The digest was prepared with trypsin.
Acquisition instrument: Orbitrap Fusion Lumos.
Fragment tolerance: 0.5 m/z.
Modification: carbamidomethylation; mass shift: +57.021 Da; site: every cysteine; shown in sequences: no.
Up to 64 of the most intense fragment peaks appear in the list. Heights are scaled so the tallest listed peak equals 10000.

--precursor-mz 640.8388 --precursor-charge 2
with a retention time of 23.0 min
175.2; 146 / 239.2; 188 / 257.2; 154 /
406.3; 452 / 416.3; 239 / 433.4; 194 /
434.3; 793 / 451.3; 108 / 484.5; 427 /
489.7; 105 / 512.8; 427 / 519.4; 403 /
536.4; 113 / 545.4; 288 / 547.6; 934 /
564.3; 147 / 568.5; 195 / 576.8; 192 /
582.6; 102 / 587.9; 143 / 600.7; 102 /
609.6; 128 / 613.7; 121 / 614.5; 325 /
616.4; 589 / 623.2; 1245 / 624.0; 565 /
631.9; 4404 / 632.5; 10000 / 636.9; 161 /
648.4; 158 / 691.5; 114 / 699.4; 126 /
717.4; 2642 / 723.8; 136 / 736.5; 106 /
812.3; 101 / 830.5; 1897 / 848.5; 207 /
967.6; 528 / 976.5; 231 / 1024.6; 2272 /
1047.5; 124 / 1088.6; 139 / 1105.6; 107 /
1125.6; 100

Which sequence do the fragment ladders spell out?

Precursor: m/z 640.8388; charge: 2+; neutral mass: 1279.663 Da.

In the y series, reading runs from the C-terminus and begins at water plus a proton (19.018):
y1 175.2: +156.2 = R
y3 416.3: +241.1 = a gap consistent with K/Q + L/I
y4 545.4: +129.1 = E
y5 616.4: +71.0 = A
y6 717.4: +101.0 = T
y7 830.5: +113.1 = L/I
y8 967.6: +137.1 = H
y9 1024.6: +57.0 = G
Gap between the last y ion and the whole peptide (MH+): 256.1 = a mass that would fit K/Q + K/Q

From these steps alone: (256.1 Da)GHLTAE(241.1 Da)R. L = Leu or Ile.

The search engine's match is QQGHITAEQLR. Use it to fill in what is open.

Gap 256.1 -> QQ (256.117)
Gap 241.1 -> QL (241.143)
Total: 1279.663 Da calculated, 1279.663 Da from the precursor.

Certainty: 99%
Explained peaks:
175.2,y1
416.3,y3
434.3,b4-NH3
484.5,y8 2+
512.8,y9 2+
545.4,y4
564.3,b5
616.4,y5
631.9,parent-H2O 2+
717.4,y6
830.5,y7
848.5,b8-NH3
967.6,y8
976.5,b9-NH3
1024.6,y9